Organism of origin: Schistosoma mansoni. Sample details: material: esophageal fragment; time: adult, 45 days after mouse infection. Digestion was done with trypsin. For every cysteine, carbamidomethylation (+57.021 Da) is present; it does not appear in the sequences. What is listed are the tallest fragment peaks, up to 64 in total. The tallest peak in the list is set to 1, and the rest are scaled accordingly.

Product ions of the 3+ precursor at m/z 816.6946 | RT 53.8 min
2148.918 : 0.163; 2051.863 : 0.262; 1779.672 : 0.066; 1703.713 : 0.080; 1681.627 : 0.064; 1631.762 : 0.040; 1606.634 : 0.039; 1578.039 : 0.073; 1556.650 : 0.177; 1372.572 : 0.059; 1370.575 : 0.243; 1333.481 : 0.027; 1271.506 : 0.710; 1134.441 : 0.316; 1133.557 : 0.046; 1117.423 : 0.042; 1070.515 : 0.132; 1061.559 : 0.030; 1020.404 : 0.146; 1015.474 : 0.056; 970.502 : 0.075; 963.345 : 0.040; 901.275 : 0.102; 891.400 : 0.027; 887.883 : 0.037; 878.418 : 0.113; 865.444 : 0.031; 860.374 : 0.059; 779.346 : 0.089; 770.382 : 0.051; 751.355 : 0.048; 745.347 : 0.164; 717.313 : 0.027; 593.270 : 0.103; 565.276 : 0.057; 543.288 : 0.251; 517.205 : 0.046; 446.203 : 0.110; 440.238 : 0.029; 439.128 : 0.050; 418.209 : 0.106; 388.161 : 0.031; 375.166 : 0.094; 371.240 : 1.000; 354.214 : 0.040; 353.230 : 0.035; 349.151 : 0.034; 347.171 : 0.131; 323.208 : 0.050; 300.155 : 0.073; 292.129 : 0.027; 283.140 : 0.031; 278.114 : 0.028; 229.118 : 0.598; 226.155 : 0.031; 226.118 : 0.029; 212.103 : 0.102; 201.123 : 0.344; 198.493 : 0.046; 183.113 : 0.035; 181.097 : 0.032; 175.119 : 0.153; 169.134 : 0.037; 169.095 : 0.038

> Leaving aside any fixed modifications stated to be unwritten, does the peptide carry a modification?
Modifications to report: none.

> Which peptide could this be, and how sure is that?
{"VEAPGGYAFWVHNCDSDGDPVR": 0.99}

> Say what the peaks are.
int AP (169.095) | y_1 (175.119) | a_2 (201.123) | int PGG (212.103) | int APG (226.118) | b_2 (229.118) | int GGY (278.114) | int APGG (283.140) | int GYA (292.129) | b_3 (300.155) | int GGYA (349.151) | y_3-H2O (353.230) | y_3-NH3 (354.214) | y_3 (371.240) | int PGGY (375.166) | int PGGYA (446.203) | y_5 (543.288) | int PGGYAF (593.270) | b_8 (745.347) | y_8 (860.374) | y_15(2+) (887.883) | y_9 (1020.404) | y_10-NH3 (1117.423) | y_10 (1134.441) | y_11 (1271.506) | y_12 (1370.575) | y_13 (1556.650) | b_15 (1703.713) | y_18 (2051.863) | y_19 (2148.918)

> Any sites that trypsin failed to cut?
No.

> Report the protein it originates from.
Glyoxalase domain-containing protein 4 (A0A3Q0KBH1), residues 117 to 138.

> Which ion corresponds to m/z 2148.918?
Peak at m/z 2148.918, assigned y_19: the last 19 residues (PGGYAFWVHNCDSDGDPVR), charge 1+.

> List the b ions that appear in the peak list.
b2, b3, b8 and b15.